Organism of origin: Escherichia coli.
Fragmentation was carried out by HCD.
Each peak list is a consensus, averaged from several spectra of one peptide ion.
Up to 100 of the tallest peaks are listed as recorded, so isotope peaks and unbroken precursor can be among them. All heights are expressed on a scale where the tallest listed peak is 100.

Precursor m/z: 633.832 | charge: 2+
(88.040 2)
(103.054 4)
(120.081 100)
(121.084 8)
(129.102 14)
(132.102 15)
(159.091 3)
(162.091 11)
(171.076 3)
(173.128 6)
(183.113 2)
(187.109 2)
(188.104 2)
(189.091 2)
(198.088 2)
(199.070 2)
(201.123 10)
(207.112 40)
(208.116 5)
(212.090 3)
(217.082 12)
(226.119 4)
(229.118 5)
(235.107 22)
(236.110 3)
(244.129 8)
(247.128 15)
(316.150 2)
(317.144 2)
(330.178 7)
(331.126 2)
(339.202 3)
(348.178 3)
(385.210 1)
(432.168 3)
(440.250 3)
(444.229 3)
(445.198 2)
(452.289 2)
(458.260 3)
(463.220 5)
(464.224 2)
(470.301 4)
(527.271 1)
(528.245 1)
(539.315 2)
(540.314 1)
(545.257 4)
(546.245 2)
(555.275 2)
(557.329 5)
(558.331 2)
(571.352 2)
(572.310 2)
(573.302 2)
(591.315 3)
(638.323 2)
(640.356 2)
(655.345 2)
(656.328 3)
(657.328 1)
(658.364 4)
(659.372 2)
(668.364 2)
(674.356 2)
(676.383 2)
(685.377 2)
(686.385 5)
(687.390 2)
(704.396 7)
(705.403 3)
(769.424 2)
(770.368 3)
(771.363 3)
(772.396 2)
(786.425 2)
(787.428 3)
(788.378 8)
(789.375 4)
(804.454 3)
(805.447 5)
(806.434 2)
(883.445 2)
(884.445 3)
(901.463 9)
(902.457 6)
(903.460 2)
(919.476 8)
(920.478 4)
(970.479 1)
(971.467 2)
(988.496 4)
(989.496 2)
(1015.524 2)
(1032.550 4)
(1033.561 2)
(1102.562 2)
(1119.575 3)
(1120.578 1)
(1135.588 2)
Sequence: FSIDKLTNTDL - almost certain, 99%
Elemental formula: C56H91N13O20 | Share of listed intensity explained: 72% | Backbone bonds with an ion: 9 of 10 | Protein: Nucleoside-specific channel-forming protein Tsx (tsx, P0A927) | Residues: 106-116 | Organism: Escherichia coli | Order taken from the database: I3-D4
Peak annotations: 132.10 [y(1) +L]; 247.13 [y(2) +D]; 348.18 [y(3) +T]; 804.45 [y(7)]; 1032.55 [y(9) +ID]; 1119.58 [y(10) +S]; 235.11 [b(2) +FS]; 463.22 [b(4) +ID]; 591.32 [b(5) +K]; 704.40 [b(6) +L]; 805.45 [b(7) +T]; 919.48 [b(8) +N]; 1135.59 [b(10) +TD]; 229.12 [y(2)-H2O]; 545.26 [y(5)-H2O]; 546.25 [y(5)-NH3]; 786.43 [y(7)-H2O]; 1015.52 [y(9)-NH3]; 1102.56 [y(10)-NH3]; 330.18 [b(3)-H2O]; 445.20 [b(4)-H2O]; 573.30 [b(5)-H2O]; 686.39 [b(6)-H2O]; 787.43 [b(7)-H2O]; 901.46 [b(8)-H2O]; 207.11 [a(2)]; 173.13 [internal-SI-CO]; 183.11 [internal-SI-H2O]; 199.07 [internal-TD-H2O]; 201.12 [internal-SI]; 217.08 [internal-TD]; 244.13 [internal-DK]; 316.15 [internal-SID]; 317.14 [internal-TNT]; 331.13 [internal-NTD]; 432.17 [internal-TNTD]; 458.26 [internal-DKLT]; 470.30 [internal-IDKL]; 88.04 [D immonium]; 120.08 [F immonium]; 121.08 [F immonium isotope]; 208.12 [a(2) isotope]; 236.11 [b(2) isotope]; 464.22 [b(4) isotope]; 687.39 [b(6)-H2O isotope]; 705.40 [b(6) isotope]; 902.46 [b(8)-H2O isotope]; 903.46 [b(8)-H2O 2nd isotope]; 920.48 [b(8) isotope]; 1033.56 [y(9) isotope]; 1120.58 [y(10) isotope]